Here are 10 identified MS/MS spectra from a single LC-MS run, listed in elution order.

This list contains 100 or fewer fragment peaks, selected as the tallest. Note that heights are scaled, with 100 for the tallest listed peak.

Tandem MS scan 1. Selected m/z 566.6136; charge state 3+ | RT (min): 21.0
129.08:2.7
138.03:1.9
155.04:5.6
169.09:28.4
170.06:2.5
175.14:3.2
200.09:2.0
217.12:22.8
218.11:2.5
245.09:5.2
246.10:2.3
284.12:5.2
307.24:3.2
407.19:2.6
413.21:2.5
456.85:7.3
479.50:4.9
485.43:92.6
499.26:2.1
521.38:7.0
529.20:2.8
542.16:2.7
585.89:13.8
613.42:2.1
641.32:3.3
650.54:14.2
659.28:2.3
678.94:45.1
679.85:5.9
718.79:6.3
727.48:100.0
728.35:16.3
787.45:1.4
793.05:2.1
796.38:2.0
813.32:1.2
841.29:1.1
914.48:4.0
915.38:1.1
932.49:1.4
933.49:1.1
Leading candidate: LMPGEEEVAENPRAR - 0.99
Modified residues: none | Theoretical neutral mass: 1696.8203 Da | Backbone bonds with an ion: 11 of 14 | Order not shown by the fragments: A9-E10, P12-A14
Explained peaks:
ion	m/z
y1	175.14
a2	217.12
b2	245.09
y5++	307.24
y7++	407.19
y8++	456.85
y13+++	485.43
y4	499.26
y9++	521.38
y10++	585.89
y5	613.42
y11-H2O++	641.32
y11++	650.54
y12++	678.94
y13++	727.48
y14++	793.05

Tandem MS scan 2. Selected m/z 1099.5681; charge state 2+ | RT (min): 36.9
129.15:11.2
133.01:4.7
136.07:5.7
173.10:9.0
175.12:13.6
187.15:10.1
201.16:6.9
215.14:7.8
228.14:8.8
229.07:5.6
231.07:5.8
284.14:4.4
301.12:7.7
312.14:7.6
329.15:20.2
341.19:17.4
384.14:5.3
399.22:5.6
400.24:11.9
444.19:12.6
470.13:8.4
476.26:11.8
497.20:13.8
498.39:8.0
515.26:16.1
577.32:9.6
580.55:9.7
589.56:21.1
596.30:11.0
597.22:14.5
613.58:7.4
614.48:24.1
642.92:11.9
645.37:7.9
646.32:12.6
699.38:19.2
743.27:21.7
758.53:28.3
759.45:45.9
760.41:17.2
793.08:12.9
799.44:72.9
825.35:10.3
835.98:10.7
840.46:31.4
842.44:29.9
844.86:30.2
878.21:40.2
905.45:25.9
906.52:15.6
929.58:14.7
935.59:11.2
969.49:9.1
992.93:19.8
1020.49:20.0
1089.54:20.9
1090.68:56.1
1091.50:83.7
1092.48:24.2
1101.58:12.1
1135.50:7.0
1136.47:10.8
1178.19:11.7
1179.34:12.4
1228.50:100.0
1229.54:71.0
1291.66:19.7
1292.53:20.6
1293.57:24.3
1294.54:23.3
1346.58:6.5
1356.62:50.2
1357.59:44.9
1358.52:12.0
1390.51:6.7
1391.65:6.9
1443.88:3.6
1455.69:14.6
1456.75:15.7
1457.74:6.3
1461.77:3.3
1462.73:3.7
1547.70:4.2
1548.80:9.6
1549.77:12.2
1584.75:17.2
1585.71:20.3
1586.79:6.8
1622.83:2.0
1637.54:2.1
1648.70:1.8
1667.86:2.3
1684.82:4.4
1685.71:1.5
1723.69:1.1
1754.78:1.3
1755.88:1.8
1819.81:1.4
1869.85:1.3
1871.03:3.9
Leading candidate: TLNDAVEVKHADNTLTFGPR - 0.99
Modified residues: none | Theoretical neutral mass: 2197.1127 Da | Backbone bonds with an ion: 14 of 19 | Order not shown by the fragments: T1-L2, N3-D4, N13-L15, G18-P19
Explained peaks:
ion	m/z
y1	175.12
a2	187.15
b2	215.14
a3	301.12
b3 or y3	329.15
b4	444.19
y4	476.26
b5-H2O	497.20
b5	515.26
y5	577.32
b6-H2O	596.30
b6-NH3	597.22
b7	743.27
y14++	793.08
b8-NH3	825.35
b8 or y15++	842.44
y16++	878.21
y8	905.45
y8 iso1	906.52
y17++ or b17++	935.59
y18++	992.93
y9	1020.49
b10-H2O	1089.54
prec-H2O++	1090.68
y10	1091.50
y10 iso1	1092.48
y11	1228.50
y11 iso1	1229.54
b12	1293.57
b12 iso1	1294.54
y12	1356.62
y12 iso1	1357.59
b13-NH3	1390.51
b13-NH3 iso1	1391.65
y13	1455.69
y13 iso1	1456.75
y14	1584.75
y14 iso1	1585.71
b17	1869.85

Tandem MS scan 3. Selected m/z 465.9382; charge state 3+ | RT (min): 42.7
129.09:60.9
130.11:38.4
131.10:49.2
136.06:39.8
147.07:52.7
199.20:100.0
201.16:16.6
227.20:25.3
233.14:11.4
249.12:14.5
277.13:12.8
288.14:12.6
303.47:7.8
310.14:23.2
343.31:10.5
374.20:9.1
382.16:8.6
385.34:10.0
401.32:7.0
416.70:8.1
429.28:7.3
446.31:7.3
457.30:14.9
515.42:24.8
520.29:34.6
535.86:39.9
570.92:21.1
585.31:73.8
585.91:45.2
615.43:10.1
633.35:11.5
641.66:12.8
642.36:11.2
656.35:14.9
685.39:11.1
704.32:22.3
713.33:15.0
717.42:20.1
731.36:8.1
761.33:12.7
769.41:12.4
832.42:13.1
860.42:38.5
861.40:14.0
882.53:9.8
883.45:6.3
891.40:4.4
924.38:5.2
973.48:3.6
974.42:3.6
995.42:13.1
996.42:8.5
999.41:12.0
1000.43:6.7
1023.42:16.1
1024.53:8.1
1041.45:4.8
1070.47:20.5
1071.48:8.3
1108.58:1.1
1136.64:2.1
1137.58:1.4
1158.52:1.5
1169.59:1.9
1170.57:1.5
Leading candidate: LIVATDRGIFYK - 0.99
Modified residues: none | Theoretical neutral mass: 1394.7922 Da | Backbone bonds with an ion: 8 of 11 | Order not shown by the fragments: T5-R7, G8-I9
Explained peaks:
ion	m/z
y1-H2O	129.09
Y immonium	136.06
y1	147.07
a2	199.20
b2	227.20
y2	310.14
b7++	385.34
y3	457.30
y9++	535.86
y10++	585.31
y11++	641.66
b7	769.41
y8	999.41
y8 iso1	1000.43
y9	1070.47
y9 iso1	1071.48
y10	1169.59
y10 iso1	1170.57

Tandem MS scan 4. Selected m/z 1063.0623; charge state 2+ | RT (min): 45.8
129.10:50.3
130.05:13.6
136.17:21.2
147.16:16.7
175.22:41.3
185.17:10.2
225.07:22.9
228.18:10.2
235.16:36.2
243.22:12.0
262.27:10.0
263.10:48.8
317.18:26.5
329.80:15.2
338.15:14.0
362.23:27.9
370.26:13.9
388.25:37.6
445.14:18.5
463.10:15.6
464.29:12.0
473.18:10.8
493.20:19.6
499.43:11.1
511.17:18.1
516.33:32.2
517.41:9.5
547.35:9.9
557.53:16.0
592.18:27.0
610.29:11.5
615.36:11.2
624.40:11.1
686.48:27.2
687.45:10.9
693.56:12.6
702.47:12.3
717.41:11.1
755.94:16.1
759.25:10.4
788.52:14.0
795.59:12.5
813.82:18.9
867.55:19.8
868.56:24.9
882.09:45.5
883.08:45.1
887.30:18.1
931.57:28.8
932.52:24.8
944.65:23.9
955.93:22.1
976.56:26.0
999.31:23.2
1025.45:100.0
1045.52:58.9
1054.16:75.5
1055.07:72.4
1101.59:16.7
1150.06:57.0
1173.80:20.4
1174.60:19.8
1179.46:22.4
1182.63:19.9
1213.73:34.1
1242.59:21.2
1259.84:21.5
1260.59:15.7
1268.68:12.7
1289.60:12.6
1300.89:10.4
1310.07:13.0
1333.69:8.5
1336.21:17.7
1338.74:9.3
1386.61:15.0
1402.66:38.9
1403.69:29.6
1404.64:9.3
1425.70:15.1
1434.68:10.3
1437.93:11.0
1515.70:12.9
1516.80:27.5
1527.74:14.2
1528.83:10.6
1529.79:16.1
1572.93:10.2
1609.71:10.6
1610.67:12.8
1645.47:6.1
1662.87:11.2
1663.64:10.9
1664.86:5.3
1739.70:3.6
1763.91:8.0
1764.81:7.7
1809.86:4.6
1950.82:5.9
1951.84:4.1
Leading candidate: VYVTFLNDKDEDAVKAGIK - 0.99
Modified residues: none | Theoretical neutral mass: 2124.1103 Da | Backbone bonds with an ion: 12 of 18 | Order not shown by the fragments: V1-Y2, N7-K9, D10-D12, G17-I18
Explained peaks:
ion	m/z
y1-H2O	129.10
Y immonium	136.17
y1	147.16
a2	235.16
y2-NH3	243.22
b2	263.10
y3	317.18
b3	362.23
y4-H2O	370.26
y4	388.25
b4-H2O	445.14
b4	463.10
y5	516.33
y5 iso1	517.41
b5	610.29
y6	615.36
y7	686.48
y7 iso1	687.45
b13++	755.94
y10	1045.52
prec-H2O++	1054.16
y13	1402.66
y13 iso1	1403.69
y14	1515.70
b14	1609.71
b14 iso1	1610.67
y15	1662.87
y16	1763.91
y16 iso1	1764.81

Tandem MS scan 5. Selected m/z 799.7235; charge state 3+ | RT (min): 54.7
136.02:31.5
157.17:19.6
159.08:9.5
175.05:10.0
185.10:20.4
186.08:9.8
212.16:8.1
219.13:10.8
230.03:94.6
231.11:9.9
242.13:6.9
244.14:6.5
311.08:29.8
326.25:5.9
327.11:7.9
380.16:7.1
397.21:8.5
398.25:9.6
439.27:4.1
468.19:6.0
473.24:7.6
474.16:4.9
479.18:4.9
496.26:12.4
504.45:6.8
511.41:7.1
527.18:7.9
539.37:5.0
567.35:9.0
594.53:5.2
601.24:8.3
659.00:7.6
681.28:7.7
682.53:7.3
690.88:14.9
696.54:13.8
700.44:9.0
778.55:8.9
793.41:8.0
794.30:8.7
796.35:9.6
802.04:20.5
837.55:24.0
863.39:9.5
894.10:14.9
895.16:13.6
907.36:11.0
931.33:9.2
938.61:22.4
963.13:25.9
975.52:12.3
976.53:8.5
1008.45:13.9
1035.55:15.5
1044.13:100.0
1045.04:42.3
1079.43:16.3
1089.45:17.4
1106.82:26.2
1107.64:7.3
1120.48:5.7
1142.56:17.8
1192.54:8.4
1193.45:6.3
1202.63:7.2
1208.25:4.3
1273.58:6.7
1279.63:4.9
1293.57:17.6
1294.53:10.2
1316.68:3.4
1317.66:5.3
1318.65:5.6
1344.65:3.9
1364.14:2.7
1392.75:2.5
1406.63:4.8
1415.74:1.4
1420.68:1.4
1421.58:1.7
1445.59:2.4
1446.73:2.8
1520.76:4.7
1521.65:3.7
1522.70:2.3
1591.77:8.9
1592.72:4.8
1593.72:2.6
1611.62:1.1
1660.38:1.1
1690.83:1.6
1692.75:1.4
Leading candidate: YM[+15.9949]PNGGAVANITLATSESWRDK - 0.99
Modified residues: oxidation on M2 | Theoretical neutral mass: 2396.1431 Da | Backbone bonds with an ion: 11 of 21 | Order not shown by the fragments: Y1-M2, P3-N4, G5-A7, S16-K22
Explained peaks:
ion	m/z
Y immonium	136.02
W immonium	159.08
y2-H2O	244.14
b2	311.08
a3	380.16
y20+++	696.54
y14++	796.35
y7	907.36
y18++	938.61
y8	1008.45
y20++	1044.13
y9	1079.43
y10	1192.54
y10 iso1	1193.45
y11	1293.57
y11 iso1	1294.53
b13	1318.65
y12	1406.63
y13	1520.76
y13 iso1	1521.65
y14	1591.77
y14 iso1	1592.72
y15	1690.83

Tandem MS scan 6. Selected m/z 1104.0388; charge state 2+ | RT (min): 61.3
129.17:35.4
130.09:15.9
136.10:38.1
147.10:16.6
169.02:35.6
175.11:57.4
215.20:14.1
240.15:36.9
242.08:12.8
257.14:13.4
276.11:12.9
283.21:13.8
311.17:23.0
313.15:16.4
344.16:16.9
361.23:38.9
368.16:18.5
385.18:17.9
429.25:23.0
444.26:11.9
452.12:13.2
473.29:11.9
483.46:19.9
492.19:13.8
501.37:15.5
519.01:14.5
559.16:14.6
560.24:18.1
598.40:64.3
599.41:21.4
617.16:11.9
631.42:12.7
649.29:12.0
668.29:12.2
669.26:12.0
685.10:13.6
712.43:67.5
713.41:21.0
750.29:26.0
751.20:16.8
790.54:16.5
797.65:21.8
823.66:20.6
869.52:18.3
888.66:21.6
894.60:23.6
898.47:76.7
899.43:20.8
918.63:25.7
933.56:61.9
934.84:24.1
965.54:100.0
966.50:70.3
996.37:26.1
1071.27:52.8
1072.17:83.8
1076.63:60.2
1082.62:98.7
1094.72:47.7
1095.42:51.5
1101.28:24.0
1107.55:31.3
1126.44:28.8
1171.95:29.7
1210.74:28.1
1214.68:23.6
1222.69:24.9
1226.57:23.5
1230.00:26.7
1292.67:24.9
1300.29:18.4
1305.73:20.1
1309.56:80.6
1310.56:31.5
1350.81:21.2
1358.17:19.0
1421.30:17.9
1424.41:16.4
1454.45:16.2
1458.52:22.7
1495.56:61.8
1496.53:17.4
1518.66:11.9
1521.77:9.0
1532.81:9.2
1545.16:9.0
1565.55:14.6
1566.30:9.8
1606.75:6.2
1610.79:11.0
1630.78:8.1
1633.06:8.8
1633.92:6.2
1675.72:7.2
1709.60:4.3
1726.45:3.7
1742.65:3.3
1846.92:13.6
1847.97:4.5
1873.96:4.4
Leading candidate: LLDRVDADVEYQAAASEWR - 0.99
Modified residues: none | Theoretical neutral mass: 2206.0655 Da | Backbone bonds with an ion: 9 of 18 | Order not shown by the fragments: L1-D3, A7-D8, V9-E10, Y11-A15, S16-E17
Explained peaks:
ion	m/z
Y immonium	136.10
y1	175.11
y2-NH3	344.16
y2	361.23
y3-NH3	473.29
y4-NH3	560.24
b6	712.43
b6 iso1	713.41
b8	898.47
b8 iso1	899.43
y16++	933.56
prec-H2O++	1095.42
b10	1126.44
y11	1309.56
y11 iso1	1310.56
y13	1495.56
y13 iso1	1496.53
y14	1610.79
b15	1630.78
y15	1709.60
b17	1846.92

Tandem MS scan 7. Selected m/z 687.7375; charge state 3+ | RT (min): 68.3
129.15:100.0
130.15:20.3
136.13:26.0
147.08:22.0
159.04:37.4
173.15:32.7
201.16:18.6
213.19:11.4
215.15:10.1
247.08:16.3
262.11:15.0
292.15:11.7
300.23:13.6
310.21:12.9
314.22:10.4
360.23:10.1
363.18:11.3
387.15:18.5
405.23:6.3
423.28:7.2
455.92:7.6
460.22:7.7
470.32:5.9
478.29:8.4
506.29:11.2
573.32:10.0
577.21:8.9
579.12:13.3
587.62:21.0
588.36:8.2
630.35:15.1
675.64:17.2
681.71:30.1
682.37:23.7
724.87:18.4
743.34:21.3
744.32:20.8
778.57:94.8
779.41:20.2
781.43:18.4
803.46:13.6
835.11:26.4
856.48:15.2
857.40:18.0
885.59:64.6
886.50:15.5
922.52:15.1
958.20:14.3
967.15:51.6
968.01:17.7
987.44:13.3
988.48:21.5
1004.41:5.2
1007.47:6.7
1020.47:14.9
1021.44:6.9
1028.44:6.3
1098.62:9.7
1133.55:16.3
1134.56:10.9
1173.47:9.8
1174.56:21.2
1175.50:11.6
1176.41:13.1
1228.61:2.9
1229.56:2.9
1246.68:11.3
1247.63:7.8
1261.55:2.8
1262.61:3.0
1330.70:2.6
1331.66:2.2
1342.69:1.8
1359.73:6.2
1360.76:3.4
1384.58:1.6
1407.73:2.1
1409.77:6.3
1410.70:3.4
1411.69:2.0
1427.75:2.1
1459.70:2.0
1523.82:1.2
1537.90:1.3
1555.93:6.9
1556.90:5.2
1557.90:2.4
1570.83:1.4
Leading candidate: KYTLPVLILTARDTLTDK - 0.99
Modified residues: none | Theoretical neutral mass: 2060.1881 Da | Backbone bonds with an ion: 13 of 17 | Order not shown by the fragments: P5-V6, A11-D13, T14-L15
Explained peaks:
ion	m/z
y1-H2O	129.15
Y immonium	136.13
y1	147.08
y2	262.11
b2	292.15
y3	363.18
y8++	460.22
a4	478.29
b4	506.29
y5	577.21
prec-H2O+++	681.71
b13++	743.34
y14++	778.57
y15++	835.11
y16++	885.59
b17++ or y17-H2O++	958.20
y17++	967.15
y9	1020.47
y9 iso1	1021.44
y10	1133.55
y10 iso1	1134.56
y11-H2O	1228.61
y11	1246.68
y11 iso1	1247.63
y12	1359.73
y12 iso1	1360.76
y14	1555.93
y14 iso1	1556.90

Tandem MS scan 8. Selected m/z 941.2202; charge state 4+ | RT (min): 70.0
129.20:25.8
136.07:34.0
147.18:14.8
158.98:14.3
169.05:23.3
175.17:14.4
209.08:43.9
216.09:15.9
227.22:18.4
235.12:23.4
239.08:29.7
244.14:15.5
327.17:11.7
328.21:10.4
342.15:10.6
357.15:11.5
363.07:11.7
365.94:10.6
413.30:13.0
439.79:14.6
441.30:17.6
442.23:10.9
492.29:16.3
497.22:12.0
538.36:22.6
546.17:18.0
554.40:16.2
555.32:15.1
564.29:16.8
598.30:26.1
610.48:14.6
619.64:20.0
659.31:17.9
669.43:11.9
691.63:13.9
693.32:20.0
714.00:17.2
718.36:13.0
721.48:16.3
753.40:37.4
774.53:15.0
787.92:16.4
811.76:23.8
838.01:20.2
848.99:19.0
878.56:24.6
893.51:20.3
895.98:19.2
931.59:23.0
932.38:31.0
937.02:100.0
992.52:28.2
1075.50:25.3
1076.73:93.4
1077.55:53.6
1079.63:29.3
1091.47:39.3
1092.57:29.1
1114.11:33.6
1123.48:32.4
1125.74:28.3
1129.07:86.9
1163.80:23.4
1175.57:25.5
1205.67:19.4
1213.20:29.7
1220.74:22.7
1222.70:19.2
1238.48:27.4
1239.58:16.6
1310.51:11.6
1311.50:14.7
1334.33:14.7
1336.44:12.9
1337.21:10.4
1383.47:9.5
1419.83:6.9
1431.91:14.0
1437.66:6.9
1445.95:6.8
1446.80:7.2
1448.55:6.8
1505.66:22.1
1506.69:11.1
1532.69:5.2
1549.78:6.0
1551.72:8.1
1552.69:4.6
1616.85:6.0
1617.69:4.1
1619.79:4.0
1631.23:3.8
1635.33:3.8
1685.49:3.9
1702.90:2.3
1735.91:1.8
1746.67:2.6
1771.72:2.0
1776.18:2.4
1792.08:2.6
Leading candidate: HTAIDGGTFQNEITDRNVMGVPAVFVNGKEFGQGR - 0.99
Modified residues: none | Theoretical neutral mass: 3760.8380 Da | Backbone bonds with an ion: 17 of 34 | Order not shown by the fragments: H1-T2, A3-I4, G6-T8, Q10-D15, R16-G20, P22-A23, G28-K29, G32-G34
Explained peaks:
ion	m/z
y1	175.17
y4++	209.08
b2	239.08
y3-H2O	342.15
y8++	439.79
b5	538.36
y5	564.29
y12++ or y19+++	669.43
y6	693.32
y20+++	721.48
b8	753.40
y8	878.56
prec-H2O++++	937.02
y9	992.52
b20++	1079.63
y10	1091.47
y10 iso1	1092.57
y31+++	1114.11
b21++	1129.07
y33+++	1175.57
b23++	1213.20
y11	1238.48
y11 iso1	1239.58
b25++	1336.44
y26++	1431.91
y14 or y27++	1505.66

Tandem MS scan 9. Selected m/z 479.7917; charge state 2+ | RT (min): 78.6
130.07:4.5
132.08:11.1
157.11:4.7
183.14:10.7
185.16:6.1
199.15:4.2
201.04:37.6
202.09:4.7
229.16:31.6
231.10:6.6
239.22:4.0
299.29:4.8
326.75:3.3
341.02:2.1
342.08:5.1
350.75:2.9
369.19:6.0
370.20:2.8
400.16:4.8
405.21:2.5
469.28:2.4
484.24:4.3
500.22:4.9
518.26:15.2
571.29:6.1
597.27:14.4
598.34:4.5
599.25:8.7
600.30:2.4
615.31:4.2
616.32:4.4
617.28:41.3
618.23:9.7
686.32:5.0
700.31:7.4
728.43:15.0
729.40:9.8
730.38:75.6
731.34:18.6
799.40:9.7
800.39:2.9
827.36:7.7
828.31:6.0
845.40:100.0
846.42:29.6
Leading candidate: IDIVRMVL - 0.99
Modified residues: none | Theoretical neutral mass: 957.5681 Da | Backbone bonds with an ion: 7 of 7 | Order not shown by the fragments: none
Explained peaks:
ion	m/z
y1	132.08
a2	201.04
b2	229.16
y2	231.10
b3	342.08
y4-H2O	500.22
y4	518.26
b5	597.27
b5 iso1	598.34
y5-H2O	599.25
y5	617.28
y5 iso1	618.23
a6	700.31
b6	728.43
y6	730.38
y6 iso1	731.34
a7	799.40
y7	845.40
y7 iso1	846.42

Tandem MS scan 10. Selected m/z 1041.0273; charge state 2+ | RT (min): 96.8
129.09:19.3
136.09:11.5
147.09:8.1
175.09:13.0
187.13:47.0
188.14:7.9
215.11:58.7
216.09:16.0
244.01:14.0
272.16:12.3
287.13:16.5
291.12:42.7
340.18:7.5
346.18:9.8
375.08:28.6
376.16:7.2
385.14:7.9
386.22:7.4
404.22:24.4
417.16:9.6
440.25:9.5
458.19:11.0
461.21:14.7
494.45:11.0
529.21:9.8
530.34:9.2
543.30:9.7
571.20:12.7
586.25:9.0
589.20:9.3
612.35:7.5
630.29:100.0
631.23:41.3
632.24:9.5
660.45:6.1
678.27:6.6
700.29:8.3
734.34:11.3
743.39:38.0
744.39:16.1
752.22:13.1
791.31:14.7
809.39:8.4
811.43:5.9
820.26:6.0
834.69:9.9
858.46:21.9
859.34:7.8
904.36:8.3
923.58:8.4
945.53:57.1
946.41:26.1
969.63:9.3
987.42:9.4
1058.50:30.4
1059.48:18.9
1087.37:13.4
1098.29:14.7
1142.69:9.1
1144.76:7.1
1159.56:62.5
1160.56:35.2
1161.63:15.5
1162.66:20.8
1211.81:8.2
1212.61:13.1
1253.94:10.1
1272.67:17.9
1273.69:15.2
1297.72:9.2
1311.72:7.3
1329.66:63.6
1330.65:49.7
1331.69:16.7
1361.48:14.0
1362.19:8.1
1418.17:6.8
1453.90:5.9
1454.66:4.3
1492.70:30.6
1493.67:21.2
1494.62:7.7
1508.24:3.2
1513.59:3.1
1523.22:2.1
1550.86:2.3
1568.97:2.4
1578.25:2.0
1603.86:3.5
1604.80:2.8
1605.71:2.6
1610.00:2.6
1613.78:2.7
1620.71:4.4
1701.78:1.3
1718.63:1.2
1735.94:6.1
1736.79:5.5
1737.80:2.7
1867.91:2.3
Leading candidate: TLMDQYGLTLSDLPEIGSK - 0.99
Modified residues: none | Theoretical neutral mass: 2080.0398 Da | Backbone bonds with an ion: 15 of 18 | Order not shown by the fragments: T1-L2, P14-E15, G17-S18
Explained peaks:
ion	m/z
y1-H2O	129.09
Y immonium	136.09
y1	147.09
a2	187.13
b2	215.11
y3	291.12
b3	346.18
y4	404.22
b4	461.21
b5-H2O	571.20
b5	589.20
y6-H2O	612.35
y6	630.29
y6 iso1	631.23
b6-H2O	734.34
y7	743.39
y7 iso1	744.39
b6	752.22
b7-H2O	791.31
b7	809.39
y8	858.46
y8 iso1	859.34
b8-H2O	904.36
y9	945.53
y9 iso1	946.41
y10	1058.50
y10 iso1	1059.48
y11	1159.56
y11 iso1	1160.56
y12	1272.67
y12 iso1	1273.69
y13-H2O	1311.72
y13	1329.66
y13 iso1	1330.65
y14	1492.70
y14 iso1	1493.67
y15-NH3	1603.86
y15-NH3 iso1	1604.80
y15	1620.71
y16	1735.94
y16 iso1	1736.79

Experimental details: Proteolysis: trypsin. The instrument in this experiment was Orbitrap Fusion; ions were fragmented by HCD. MS2 resolution: low (0.5 m/z tolerance).